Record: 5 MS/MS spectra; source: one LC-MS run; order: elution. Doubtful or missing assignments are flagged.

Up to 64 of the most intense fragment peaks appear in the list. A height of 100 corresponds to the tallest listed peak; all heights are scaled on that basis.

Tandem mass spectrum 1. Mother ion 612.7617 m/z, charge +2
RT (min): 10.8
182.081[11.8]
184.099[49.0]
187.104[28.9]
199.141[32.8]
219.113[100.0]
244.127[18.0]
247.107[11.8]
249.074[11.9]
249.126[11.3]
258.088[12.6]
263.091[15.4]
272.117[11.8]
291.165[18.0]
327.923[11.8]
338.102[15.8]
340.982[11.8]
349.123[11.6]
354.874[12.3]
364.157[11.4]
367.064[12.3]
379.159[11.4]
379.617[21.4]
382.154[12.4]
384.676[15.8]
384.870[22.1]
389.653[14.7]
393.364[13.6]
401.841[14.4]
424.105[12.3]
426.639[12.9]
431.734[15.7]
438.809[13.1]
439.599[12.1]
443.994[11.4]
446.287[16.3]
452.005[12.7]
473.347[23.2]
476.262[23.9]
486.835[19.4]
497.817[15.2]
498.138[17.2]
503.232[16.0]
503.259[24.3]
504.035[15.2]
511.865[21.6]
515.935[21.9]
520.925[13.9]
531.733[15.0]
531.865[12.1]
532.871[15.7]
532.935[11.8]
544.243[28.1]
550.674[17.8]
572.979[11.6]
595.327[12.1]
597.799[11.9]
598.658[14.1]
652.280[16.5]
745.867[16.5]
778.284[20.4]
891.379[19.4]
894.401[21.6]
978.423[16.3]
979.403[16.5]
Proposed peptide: M(ox)VSLDC(cam)PDGSK (very strong)
Error: -6.0 ppm
Bond coverage: 5 of 10
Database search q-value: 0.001
Order taken from the database: M1-V2, D5-C6, P7-D8, G9-K11
Fragment matches:
m/z 219.11: a2
m/z 247.11: b2
m/z 291.17: y3
m/z 389.65: y7 2+
m/z 503.26: y5
m/z 544.24: b5-H2O
m/z 778.28: y7
m/z 891.38: y8
m/z 978.42: y9

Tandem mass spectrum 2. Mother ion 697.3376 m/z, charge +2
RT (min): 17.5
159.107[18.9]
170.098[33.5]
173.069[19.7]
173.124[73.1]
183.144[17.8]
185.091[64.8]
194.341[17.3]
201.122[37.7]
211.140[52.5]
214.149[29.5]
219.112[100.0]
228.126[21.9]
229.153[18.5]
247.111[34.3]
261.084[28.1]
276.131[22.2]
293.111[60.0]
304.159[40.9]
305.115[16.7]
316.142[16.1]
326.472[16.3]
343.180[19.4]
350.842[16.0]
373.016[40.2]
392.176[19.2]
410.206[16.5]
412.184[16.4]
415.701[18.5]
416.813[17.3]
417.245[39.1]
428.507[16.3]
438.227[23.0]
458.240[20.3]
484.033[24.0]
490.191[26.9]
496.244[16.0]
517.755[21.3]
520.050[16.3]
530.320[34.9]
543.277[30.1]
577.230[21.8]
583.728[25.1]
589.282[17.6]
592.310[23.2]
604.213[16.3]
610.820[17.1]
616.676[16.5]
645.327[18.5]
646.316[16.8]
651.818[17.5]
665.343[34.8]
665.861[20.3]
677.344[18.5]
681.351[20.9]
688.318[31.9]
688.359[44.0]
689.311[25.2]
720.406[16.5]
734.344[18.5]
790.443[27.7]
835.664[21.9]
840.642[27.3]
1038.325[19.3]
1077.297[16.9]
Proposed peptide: M(ox)VNDQLM(ox)LLER (very strong)
Error: -9.7 ppm
Bond coverage: 6 of 10
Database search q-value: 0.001
Order taken from the database: M1-V2, N3-Q5, E10-R11
Fragment matches:
m/z 219.11: a2
m/z 247.11: b2
m/z 304.16: y2
m/z 412.18: b4-CH4SO
m/z 417.25: y3
m/z 530.32: y4
m/z 604.21: b5
m/z 665.34: precursor-CH4SO 2+
m/z 677.34: y5
m/z 688.36: precursor-H2O 2+
m/z 790.44: y6

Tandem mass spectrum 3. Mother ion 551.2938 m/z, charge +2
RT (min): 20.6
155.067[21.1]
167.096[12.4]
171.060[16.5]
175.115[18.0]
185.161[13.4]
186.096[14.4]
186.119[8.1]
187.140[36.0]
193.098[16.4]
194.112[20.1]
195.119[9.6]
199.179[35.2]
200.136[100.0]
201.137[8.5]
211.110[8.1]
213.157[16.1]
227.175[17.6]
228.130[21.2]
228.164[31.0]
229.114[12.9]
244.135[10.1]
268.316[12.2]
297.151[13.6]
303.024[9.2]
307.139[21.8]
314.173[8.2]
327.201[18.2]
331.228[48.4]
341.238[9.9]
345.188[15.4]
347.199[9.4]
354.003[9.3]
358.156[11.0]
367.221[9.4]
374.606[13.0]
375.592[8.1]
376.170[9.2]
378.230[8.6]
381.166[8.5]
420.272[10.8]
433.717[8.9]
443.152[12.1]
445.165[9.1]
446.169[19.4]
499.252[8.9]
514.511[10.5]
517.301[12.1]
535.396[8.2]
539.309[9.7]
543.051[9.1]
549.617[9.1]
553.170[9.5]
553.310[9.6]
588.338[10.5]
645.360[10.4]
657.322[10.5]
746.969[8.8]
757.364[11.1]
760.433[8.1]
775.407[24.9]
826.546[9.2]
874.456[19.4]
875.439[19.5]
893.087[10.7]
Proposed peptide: NLVEEWLAK (very strong)
Error: -12.3 ppm
Bond coverage: 4 of 8
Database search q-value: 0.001
Order taken from the database: N1-L2, L7-K9
Fragment matches:
m/z 200.14: a2
m/z 201.14: a2 isotope
m/z 211.11: b2-NH3
m/z 228.13: b2
m/z 327.20: b3
m/z 331.23: y3
m/z 358.16: int(VEE)
m/z 445.17: int(EEW)
m/z 517.30: y4
m/z 757.36: y6-H2O
m/z 775.41: y6
m/z 874.46: y7

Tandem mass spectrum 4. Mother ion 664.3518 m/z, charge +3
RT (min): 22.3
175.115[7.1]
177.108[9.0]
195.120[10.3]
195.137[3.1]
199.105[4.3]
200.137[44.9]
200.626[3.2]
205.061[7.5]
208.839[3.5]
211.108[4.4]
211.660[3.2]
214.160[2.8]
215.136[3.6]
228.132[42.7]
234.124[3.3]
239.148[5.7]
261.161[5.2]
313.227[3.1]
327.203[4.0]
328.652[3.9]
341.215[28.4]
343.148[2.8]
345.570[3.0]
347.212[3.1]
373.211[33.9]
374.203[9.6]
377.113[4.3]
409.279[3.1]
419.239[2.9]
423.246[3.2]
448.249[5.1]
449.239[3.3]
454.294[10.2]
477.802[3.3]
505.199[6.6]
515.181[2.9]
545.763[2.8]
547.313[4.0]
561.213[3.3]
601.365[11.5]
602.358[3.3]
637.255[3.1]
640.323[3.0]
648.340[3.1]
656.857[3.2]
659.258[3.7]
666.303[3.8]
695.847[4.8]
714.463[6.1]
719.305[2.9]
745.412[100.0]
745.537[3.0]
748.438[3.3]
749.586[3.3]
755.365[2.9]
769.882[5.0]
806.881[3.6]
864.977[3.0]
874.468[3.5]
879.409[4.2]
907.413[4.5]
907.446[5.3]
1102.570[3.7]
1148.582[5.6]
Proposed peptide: NLILFLGDGM(ox)GVPTVTATR (moderate); alternatively NLIIFLGDGM(ox)GVPTVTATR (very weak)
Fragment matches, taking the likeliest candidate:
m/z 175.12: y1
m/z 199.11: int(PT)
m/z 200.14: a2
m/z 205.06: int(GM(ox))
m/z 211.11: b2-NH3
m/z 228.13: b2
m/z 261.16: int(LF)
m/z 313.23: a3
m/z 341.22: b3
m/z 373.21: y7 2+
m/z 377.11: int(GDGM(ox))
m/z 448.25: y4
m/z 454.29: b4
m/z 547.31: y5
m/z 601.37: b5
m/z 695.85: y14 2+
m/z 745.41: y7

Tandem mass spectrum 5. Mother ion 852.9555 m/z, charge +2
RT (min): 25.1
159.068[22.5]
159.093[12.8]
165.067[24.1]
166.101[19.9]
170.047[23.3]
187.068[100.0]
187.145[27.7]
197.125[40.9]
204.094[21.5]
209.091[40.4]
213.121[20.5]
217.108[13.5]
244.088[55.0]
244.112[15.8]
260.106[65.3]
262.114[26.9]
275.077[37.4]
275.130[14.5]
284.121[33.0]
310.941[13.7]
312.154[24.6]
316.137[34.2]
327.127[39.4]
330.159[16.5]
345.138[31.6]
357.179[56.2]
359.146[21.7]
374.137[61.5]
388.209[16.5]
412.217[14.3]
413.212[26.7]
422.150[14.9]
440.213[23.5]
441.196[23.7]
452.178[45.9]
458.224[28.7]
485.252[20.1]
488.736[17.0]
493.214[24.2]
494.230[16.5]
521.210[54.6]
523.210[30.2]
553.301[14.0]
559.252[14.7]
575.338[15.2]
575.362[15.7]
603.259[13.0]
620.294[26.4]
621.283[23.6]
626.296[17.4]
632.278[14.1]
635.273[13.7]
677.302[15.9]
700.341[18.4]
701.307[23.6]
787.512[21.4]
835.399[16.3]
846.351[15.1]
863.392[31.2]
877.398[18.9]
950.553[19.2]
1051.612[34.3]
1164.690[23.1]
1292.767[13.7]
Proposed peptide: EPGEGAITYLVTSVLR (strong)
Error: -7.6 ppm
Bond coverage: 7 of 15
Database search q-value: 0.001
Order taken from the database: E1-G3, G5-A6, L10-V11, T12-R16
Fragment matches:
m/z 209.09: b2-H2O
m/z 284.12: b3
m/z 452.18: b5-H2O
m/z 523.21: b6-H2O
m/z 575.36: y5
m/z 787.51: y7
m/z 950.55: y8
m/z 1051.61: y9
m/z 1164.69: y10
m/z 1292.77: y12

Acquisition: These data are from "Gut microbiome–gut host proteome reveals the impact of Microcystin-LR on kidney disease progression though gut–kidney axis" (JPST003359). Experimental condition: treatment: microcystin-LR. The peptides result from digestion with trypsin.